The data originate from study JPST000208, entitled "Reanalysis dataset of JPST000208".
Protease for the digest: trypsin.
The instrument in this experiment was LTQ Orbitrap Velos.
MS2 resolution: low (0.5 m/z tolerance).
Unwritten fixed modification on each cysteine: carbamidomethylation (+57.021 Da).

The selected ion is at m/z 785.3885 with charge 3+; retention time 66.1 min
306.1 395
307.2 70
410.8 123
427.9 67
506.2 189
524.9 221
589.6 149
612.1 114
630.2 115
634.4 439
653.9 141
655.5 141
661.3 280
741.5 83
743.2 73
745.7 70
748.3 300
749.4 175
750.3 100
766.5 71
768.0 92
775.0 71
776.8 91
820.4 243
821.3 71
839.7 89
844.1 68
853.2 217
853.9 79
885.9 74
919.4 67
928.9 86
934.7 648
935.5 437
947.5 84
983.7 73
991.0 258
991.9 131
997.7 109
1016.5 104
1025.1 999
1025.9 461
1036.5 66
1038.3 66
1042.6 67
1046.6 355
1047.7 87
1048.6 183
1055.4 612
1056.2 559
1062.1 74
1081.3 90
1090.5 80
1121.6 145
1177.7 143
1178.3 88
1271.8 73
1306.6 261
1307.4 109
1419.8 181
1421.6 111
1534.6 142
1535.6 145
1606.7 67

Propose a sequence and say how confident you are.
1) LMELYERLEELDADKAEMR (confidence 99%)

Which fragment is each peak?
306.1: y_2; 506.2: y_4; 634.4: y_5; 749.4: y_6; 820.4: y_7; 410.8: y_7++; 853.2: y_14++; 934.7: y_15++; 991.0: y_16++; 661.3: y_16+++; 1055.4: y_17++; 768.0: b_12++; 1025.1: b_17++; 1090.5: b_18++; 844.1: y_14-H2O++; 1046.6: y_17-H2O++; 524.9: y_9++ or b_8++; 589.6: y_10++ or b_9++; 653.9: y_11++ or b_10++; 935.5: y_8 or b_7; 1016.5: b_17-NH3++ or b_17-H2O++; 1048.6: y_9 or b_8; 1177.7: b_9 or y_10; 1306.6: y_11 or b_10; 1419.8: b_11 or y_12; 750.3: y_6 13C; 821.3: y_7 13C

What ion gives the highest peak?
m/z 1025.1 = b_17++; the first 17 residues (LMELYERLEELDADKAE), charge 2+.

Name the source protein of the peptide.
ATP-binding cassette sub-family F member 2 (ABCF2, Q9UG63), residues 189 to 207.

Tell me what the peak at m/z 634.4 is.
m/z 634.4 is due to y_5, that is, the last 5 residues (KAEMR), charge 1+.